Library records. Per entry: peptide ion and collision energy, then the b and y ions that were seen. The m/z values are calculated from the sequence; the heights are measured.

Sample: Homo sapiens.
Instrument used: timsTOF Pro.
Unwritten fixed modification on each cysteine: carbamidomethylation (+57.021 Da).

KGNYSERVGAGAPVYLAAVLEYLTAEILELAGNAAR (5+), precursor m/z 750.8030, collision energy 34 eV
mz[1155.100]=33 [b22++]
mz[1027.589]=21 [y10]
mz[914.505]=54 [y9]
mz[801.421]=19 [y8]
mz[672.379]=100 [y7]
mz[559.295]=35 [y6]
mz[488.258]=59 [y5]
mz[317.193]=53 [y3]

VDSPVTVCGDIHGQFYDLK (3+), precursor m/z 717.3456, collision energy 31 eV
mz[1025.981]=36 [y18++]
mz[968.467]=42 [y17++]
mz[924.951]=70 [y16++]
mz[876.425]=84 [y15++]
mz[870.436]=67 [y7]
mz[826.891]=100 [y14++]
mz[776.367]=75 [y13++]
mz[726.832]=76 [y12++]
mz[698.372]=46 [b7]
mz[685.356]=73 [y5]
mz[646.817]=72 [y11++]
mz[599.304]=51 [b6]
mz[538.287]=48 [y4]
mz[375.224]=49 [y3]

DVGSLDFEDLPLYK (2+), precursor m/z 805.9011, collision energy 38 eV
mz[1396.699]=36 [y12]
mz[1339.678]=5 [y11]
mz[1252.646]=32 [y10]
mz[1139.562]=86 [y9]
mz[1091.489]=39 [b10]
mz[1024.535]=52 [y8]
mz[978.405]=33 [b9]
mz[877.467]=53 [y7]
mz[863.378]=20 [b8]
mz[748.424]=33 [y6]
mz[734.336]=52 [b7]
mz[633.397]=52 [y5]
mz[587.267]=77 [b6]
mz[520.313]=34 [y4]
mz[472.240]=47 [b5]
mz[423.260]=100 [y3]
mz[359.156]=100 [b4]
mz[310.176]=53 [y2]
mz[272.124]=65 [b3]
mz[215.103]=70 [b2]

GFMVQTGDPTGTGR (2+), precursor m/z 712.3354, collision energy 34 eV
mz[1088.533]=27 [y11]
mz[989.465]=100 [y10]
mz[861.406]=45 [y9]
mz[836.361]=16 [b8]
mz[760.358]=52 [y8]
mz[703.337]=21 [y7]
mz[664.312]=22 [b6]
mz[588.310]=46 [y6]
mz[563.265]=16 [b5]
mz[435.206]=15 [b4]
mz[390.210]=38 [y4]
mz[336.138]=24 [b3]

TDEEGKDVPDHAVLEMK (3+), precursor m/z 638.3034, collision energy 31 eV
mz[1086.459]=24 [b10]
mz[1039.524]=4 [y9]
mz[971.432]=18 [b9]
mz[942.471]=27 [y8]
mz[906.428]=61 [y16++]
mz[874.379]=40 [b8]
mz[827.444]=19 [y7]
mz[818.378]=24 [b15++]
mz[784.393]=25 [y14++]
mz[775.310]=37 [b7]
mz[719.872]=42 [y13++]
mz[697.315]=39 [b13++]
mz[690.385]=69 [y6]
mz[647.781]=56 [b12++]
mz[627.313]=52 [y11++]
mz[619.348]=35 [y5]
mz[612.262]=58 [b11++]
mz[569.800]=100 [y10++]
mz[520.280]=31 [y4]
mz[520.266]=98 [y9++]
mz[414.226]=40 [y7++]
mz[278.153]=28 [y2]
mz[217.082]=46 [b2]

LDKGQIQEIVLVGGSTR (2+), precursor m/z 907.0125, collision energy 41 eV
mz[1456.812]=44 [y14]
mz[1399.790]=29 [y13]
mz[1336.783]=28 [b12]
mz[1271.732]=5 [y12]
mz[1237.715]=31 [b11]
mz[1158.648]=43 [y11]
mz[1124.631]=37 [b10]
mz[1025.563]=47 [b9]
mz[912.479]=32 [b8]
mz[901.547]=58 [y9]
mz[788.462]=50 [y8]
mz[783.436]=51 [b7]
mz[689.394]=50 [y7]
mz[655.377]=48 [b6]
mz[576.310]=56 [y6]
mz[542.293]=41 [b5]
mz[477.242]=100 [y5]
mz[414.235]=62 [b4]
mz[357.213]=56 [b3]

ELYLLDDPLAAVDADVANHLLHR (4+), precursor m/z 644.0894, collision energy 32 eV
mz[959.553]=32 [y8]
mz[860.485]=14 [y7]
mz[807.939]=38 [y15++]
mz[751.397]=100 [y14++]
mz[715.879]=65 [y13++]
mz[573.312]=71 [y10++]
mz[537.794]=62 [y9++]
mz[519.281]=54 [b4]

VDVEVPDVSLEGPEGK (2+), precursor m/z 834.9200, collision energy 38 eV
mz[1569.764]=1 [y15]
mz[1454.737]=3 [y14]
mz[1355.669]=4 [y13]
mz[1239.610]=1 [b12]
mz[1226.626]=9 [y12]
mz[1182.589]=1 [b11]
mz[1127.558]=100 [y11]
mz[1053.546]=1 [b10]
mz[1030.505]=6 [y10]
mz[940.462]=2 [b9]
mz[915.478]=6 [y9]
mz[853.430]=5 [b8]
mz[816.410]=8 [y8]
mz[754.362]=5 [b7]
mz[729.378]=4 [y7]
mz[639.335]=4 [b6]
mz[616.294]=11 [y6]
mz[542.282]=5 [b5]
mz[487.251]=8 [y5]
mz[443.214]=85 [b4]
mz[430.230]=4 [y4]
mz[333.177]=3 [y3]
mz[314.171]=6 [b3]
mz[215.103]=4 [b2]
mz[204.134]=4 [y2]

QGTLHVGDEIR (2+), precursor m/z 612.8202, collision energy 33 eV
mz[938.505]=33 [y8]
mz[937.437]=61 [b9]
mz[825.421]=100 [y7]
mz[808.395]=36 [b8]
mz[688.362]=100 [y6]
mz[589.294]=87 [y5]
mz[537.278]=34 [b5]
mz[417.246]=59 [y3]
mz[400.219]=84 [b4]
mz[288.203]=47 [y2]
mz[287.135]=93 [b3]

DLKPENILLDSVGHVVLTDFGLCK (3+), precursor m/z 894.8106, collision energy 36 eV
mz[1394.753]=33 [b13]
mz[1345.693]=6 [y12]
mz[1163.609]=100 [y21++]
mz[1151.613]=30 [y10]
mz[1052.545]=73 [y9]
mz[1030.057]=59 [b19++]
mz[953.476]=49 [y8]
mz[936.998]=59 [y17++]
mz[880.456]=70 [y16++]
mz[840.392]=39 [y7]
mz[815.944]=43 [b15++]
mz[810.436]=6 [b7]
mz[766.409]=42 [b14++]
mz[766.401]=54 [y14++]
mz[697.352]=51 [b6]
mz[673.350]=42 [y12++]
mz[669.369]=64 [b12++]
mz[624.317]=64 [y5]
mz[357.213]=43 [b3]
mz[307.143]=82 [y2]

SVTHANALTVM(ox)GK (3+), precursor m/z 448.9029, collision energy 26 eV
mz[920.487]=100 [y9]
mz[849.450]=50 [y8]
mz[681.331]=79 [b7]
mz[610.294]=89 [b6]
mz[551.286]=41 [y5]
mz[448.235]=82 [b9++]
mz[425.214]=82 [b4]
mz[351.170]=95 [y3]

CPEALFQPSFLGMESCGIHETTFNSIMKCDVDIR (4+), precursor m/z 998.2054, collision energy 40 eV
mz[1407.140]=37 [y24++]
mz[1377.604]=63 [b24++]
mz[1350.598]=37 [y23++]
mz[1347.640]=32 [b12]
mz[1256.567]=37 [y21++]
mz[1192.046]=53 [y20++]
mz[1036.491]=44 [y8]
mz[846.381]=61 [b7]
mz[777.356]=70 [y6]
mz[718.323]=45 [b6]
mz[617.325]=59 [y5]
mz[571.254]=52 [b5]
mz[502.298]=73 [y4]
mz[458.170]=85 [b4]
mz[403.230]=53 [y3]
mz[387.133]=100 [b3]
mz[288.203]=49 [y2]

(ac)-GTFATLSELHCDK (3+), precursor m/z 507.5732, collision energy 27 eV
mz[1001.472]=30 [y8]
mz[888.388]=100 [y7]
mz[801.356]=21 [y6]
mz[672.313]=60 [y5]
mz[444.698]=44 [y7++]
mz[422.170]=42 [y3]

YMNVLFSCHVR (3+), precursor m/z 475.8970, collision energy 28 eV
mz[1017.530]=28 [y8]
mz[918.461]=54 [y7]
mz[805.377]=100 [y6]
mz[768.375]=11 [b6]
mz[658.309]=90 [y5]
mz[621.307]=32 [b5]
mz[571.277]=56 [y4]
mz[509.269]=75 [y8++]
mz[508.222]=59 [b4]
mz[411.246]=39 [y3]